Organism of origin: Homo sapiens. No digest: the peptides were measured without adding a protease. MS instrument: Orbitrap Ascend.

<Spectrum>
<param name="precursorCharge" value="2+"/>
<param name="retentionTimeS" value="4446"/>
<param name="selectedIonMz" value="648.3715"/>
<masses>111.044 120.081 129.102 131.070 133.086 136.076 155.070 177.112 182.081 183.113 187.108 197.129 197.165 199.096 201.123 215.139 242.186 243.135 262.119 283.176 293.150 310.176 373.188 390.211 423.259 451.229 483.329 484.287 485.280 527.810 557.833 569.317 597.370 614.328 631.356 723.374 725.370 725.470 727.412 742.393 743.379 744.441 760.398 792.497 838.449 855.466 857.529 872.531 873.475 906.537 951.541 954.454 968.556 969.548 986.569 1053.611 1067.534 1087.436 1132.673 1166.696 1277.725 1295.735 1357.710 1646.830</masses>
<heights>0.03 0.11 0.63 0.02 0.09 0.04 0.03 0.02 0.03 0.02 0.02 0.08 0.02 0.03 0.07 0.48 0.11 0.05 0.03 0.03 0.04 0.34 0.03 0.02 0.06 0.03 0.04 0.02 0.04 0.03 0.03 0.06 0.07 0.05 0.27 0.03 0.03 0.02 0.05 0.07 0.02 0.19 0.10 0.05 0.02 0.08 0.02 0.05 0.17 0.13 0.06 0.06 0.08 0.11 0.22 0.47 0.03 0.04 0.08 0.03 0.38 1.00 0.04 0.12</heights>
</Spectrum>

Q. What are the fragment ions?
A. F immonium (120.081); Y immonium (136.076); y1+ (182.081); a2+ (215.139); int(LK) (242.186); b2+ (243.135); int(FN) (262.119); y2-NH3+ (293.150); y2+ (310.176); int(FNK) (390.211); y3+ (423.259); int(KQIL) (483.329); int(NKQI) (484.287); b8-NH3++ (485.280); b9++ (557.833); b5-H2O+ (614.328); b6-H2O+ (742.393); b6-NH3+ (743.379); b6+ (760.398); y6+ (792.497); b7-H2O+ (855.466); b7+ (873.475); y7+ (906.537); b8-H2O+ (968.556); b8-NH3+ (969.548); b8+ (986.569); y8+ (1053.611); y9+ (1166.696); precursor+ (1295.735)

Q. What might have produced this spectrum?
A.
#1 EIFNKQILKY	99%

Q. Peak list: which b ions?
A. b2, b6, b7, b8 and b9.